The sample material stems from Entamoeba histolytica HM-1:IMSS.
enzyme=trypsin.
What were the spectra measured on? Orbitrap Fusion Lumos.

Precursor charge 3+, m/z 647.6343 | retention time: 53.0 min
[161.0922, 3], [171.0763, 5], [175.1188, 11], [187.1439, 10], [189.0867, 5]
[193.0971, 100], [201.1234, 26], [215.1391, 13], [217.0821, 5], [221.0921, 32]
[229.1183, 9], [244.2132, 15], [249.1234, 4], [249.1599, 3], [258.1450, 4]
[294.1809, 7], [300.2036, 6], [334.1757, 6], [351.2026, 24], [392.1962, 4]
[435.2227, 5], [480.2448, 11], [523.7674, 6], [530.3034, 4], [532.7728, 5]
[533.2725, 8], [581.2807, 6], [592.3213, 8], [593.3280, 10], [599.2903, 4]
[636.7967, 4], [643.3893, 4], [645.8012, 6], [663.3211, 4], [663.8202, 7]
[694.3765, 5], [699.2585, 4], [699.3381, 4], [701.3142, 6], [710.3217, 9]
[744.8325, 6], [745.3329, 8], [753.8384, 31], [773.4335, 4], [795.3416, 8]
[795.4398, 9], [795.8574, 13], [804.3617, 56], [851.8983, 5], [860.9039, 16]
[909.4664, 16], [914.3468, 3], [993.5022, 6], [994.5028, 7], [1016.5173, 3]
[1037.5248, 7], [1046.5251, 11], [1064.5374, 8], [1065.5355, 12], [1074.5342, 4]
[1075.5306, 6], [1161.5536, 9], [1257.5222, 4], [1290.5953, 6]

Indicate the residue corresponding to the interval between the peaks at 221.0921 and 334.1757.
Difference 113.0836, in line with leucine or isoleucine (L/I) (residue mass 113.0841).

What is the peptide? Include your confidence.
GYITSEEDHNTTLEGFK (0.99)

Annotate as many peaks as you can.
161.0922 = internal-TS-CO, 171.0763 = internal-TS-H2O, 187.1439 = internal-IT-CO, 189.0867 = internal-TS, 193.0971 = a2, 215.1391 = internal-IT, 217.0821 = internal-SE, 221.0921 = b2, 294.1809 = y2, 334.1757 = b3, 351.2026 = y3, 435.2227 = b4, 480.2448 = y4, 523.7674 = y9²⁺, 581.2807 = y10²⁺, 593.3280 = y5, 636.7967 = y11-H2O²⁺, 645.8012 = y11²⁺, 694.3765 = y6, 701.3142 = y12-H2O²⁺, 710.3217 = y12²⁺, 744.8325 = y13-H2O²⁺, 745.3329 = y13-H2O²⁺+i, 753.8384 = y13²⁺, 804.3617 = y14²⁺, 851.8983 = y15-H2O²⁺, 860.9039 = y15²⁺, 909.4664 = y8, 1046.5251 = y9, 1161.5536 = y10, 1290.5953 = y11

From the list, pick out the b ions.
b2, b3 and b4.